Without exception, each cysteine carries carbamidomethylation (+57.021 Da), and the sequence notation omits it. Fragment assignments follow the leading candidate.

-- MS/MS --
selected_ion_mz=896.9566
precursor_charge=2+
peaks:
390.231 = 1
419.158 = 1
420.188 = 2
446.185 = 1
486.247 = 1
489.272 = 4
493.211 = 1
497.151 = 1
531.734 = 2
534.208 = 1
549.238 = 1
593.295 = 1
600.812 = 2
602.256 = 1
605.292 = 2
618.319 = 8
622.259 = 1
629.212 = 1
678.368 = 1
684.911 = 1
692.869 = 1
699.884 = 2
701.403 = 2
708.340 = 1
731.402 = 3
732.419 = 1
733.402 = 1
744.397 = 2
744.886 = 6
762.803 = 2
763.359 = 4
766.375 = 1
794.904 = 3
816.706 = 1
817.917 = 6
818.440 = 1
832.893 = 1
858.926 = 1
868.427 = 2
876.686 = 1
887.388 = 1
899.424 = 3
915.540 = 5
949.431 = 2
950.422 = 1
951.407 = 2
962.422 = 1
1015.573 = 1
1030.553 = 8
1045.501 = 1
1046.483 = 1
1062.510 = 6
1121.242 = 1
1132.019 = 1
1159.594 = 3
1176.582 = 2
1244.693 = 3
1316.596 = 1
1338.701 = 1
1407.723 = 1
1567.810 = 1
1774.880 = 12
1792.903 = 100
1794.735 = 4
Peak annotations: y4 at 489.272; y5 +E at 618.319; y6 +L at 731.402; y8 +AL at 915.540; y9 +D at 1030.553; y10 +K(+86.04) at 1244.693; y12++ +NE at 744.397; y13++ +F at 817.917; b4 at 420.188; b5 +E at 549.238; b6 +K(+86.04) at 763.359; b8 +DA at 949.431; b9 +L at 1062.510; y11-H2O++ at 678.368; b9-NH3 at 1045.501; precursor at 1792.903; int(FNEK(+86.04)) at 605.292
Plausible peptides:
- SAFNEK(+86.04)DALLETVNR - fairly high
Error: -0.9 ppm
Bond coverage: 10 of 14
Protein: GRIP and coiled-coil domain-containing protein 2 (Gcc2, Q8CHG3)
Location: 520-534
Stretches of unproven order: S1-A2, T12-R15

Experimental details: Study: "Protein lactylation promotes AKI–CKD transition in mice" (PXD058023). The sample was sourced from Mus musculus. The sample was digested using trypsin. Which instrument? timsTOF Pro. Where isotope peaks gave a fragment's charge, it was converted to its singly charged m/z.